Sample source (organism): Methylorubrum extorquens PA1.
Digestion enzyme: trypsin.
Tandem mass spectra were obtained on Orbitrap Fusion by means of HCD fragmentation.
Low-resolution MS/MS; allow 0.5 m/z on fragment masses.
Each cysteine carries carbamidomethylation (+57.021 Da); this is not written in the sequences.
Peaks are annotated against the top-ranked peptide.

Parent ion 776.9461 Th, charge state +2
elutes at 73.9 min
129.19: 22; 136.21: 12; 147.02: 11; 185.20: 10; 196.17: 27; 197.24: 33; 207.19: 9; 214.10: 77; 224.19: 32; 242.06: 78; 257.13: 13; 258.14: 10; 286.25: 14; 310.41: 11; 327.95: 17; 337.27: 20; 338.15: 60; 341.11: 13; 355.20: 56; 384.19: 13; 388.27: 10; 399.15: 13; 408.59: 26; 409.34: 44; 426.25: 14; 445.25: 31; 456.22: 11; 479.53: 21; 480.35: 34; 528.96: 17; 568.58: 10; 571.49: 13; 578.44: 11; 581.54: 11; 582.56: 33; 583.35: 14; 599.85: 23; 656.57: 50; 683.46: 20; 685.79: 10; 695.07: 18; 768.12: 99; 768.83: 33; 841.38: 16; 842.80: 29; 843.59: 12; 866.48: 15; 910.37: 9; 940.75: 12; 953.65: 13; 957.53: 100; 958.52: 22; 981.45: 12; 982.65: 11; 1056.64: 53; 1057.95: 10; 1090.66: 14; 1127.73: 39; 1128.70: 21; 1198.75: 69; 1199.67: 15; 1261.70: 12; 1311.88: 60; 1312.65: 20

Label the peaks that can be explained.
957.53: y_8, 768.12: prec-H2O^2, 242.06: b_2, 214.10: a_2, 1198.75: y_11, 1311.88: y_12, 338.15: b_3-NH3, 355.20: b_3, 1056.64: y_9, 656.57: y_12^2, 409.34: b_4-NH3, 1127.73: y_10, 480.35: b_5-NH3, 582.56: y_5, 768.83: prec-NH3^2, 224.19: b_2-H2O, 445.25: y_4, 842.80: y_7, 599.85: y_11^2, 958.52: y_8+i, 129.19: y_1-H2O, 479.53: y_8^2 or b_5-H2O, 1128.70: y_10+i, 337.27: b_3-H2O, 528.96: y_9^2, 841.38: b_8-NH3, 1199.67: y_11+i, 1090.66: b_10-H2O, 426.25: b_4, 257.13: y_2-H2O, 953.65: b_9-H2O, 1261.70: b_12-NH3, 578.44: b_6-H2O, 147.02: y_1, 388.27: y_3, 568.58: a_6

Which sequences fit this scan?
1. QLIAAVDFLHGIQK (high, 99%)

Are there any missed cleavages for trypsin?
Zero missed sites.